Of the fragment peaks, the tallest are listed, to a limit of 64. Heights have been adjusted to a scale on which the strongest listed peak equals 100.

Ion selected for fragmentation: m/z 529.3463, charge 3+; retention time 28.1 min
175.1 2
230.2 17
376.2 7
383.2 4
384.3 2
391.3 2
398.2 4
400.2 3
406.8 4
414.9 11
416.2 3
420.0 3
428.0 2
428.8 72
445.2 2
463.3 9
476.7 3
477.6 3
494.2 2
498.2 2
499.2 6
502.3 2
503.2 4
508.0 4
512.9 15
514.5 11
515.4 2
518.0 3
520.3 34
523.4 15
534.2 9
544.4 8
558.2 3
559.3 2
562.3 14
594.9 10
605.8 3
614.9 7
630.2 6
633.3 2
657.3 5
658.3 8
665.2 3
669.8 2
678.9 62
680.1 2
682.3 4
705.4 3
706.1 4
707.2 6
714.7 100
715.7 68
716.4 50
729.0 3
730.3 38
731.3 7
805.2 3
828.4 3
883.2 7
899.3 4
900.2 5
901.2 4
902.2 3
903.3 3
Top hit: [+229.1629]-PATK[+229.1629]PVASK[+229.1629] (0.99)
Elemental formula: C64[13C]12H131N14[15N]3O18; Error: -0.1 ppm; Intensity explained: 31%; Source protein: Microtubule-associated protein 1B (Map1b, P14873); Residues: 547-555; Protein's organism: Mus musculus; Observed mass: 1585.017 Da
Fragment annotation:
ion	m/z
y1	376.2
b2	398.2
y8-H2O^3 or y8-NH3^3	414.9
b4^2	428.8
y2-H2O	445.2
y2	463.3
b3	499.2
prec-H2O^3	523.4
y3	534.2
y6^2	544.4
b7^2	562.3
y7^2	594.9
b8^2	605.8
y4	633.3
y5	730.3
y5 M+1	731.3

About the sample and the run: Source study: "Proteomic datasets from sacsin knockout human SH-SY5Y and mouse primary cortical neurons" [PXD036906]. organism=Mus musculus. The proteins underwent trypsin digestion. MS/MS fragmentation: CID. Fragment m/z values are accurate only to about 0.5.